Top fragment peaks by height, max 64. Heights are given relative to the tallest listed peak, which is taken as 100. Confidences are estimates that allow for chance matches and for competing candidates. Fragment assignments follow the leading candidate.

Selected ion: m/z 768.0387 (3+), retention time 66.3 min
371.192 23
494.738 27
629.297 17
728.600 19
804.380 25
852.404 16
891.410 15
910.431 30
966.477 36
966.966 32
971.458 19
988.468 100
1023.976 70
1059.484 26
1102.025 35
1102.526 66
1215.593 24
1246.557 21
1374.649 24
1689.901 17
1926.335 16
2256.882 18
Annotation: 804.38 y7; 891.41 y8 +S; 988.47 y9 +P; 494.74 y9 2+; 1246.56 y11 +EE; 1374.65 y12 +K; 852.40 y15 2+ +ESL; 1023.98 y18 2+ +DLD; 1102.03 y20 2+ +GV; 371.19 b4; 1102.53 y20 2+ isotope
Rank 1: VGVDLDESLKEEPSSQQEANK, probability 0.90
Formula: C95H156N26O40; Precursor error: -1.3 ppm; Cleavages seen: 9 of 20; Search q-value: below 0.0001; Source protein: Sodium/hydrogen exchanger 9 (Slc9a9, Q8BZ00); Position in protein: 491-511; Species: Mus musculus; Observed mass: 2301.094 Da

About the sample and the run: The sample is from Mus musculus. Enzyme used for proteolysis: trypsin. The instrument was Orbitrap Exploris 480, and the fragmentation method was HCD.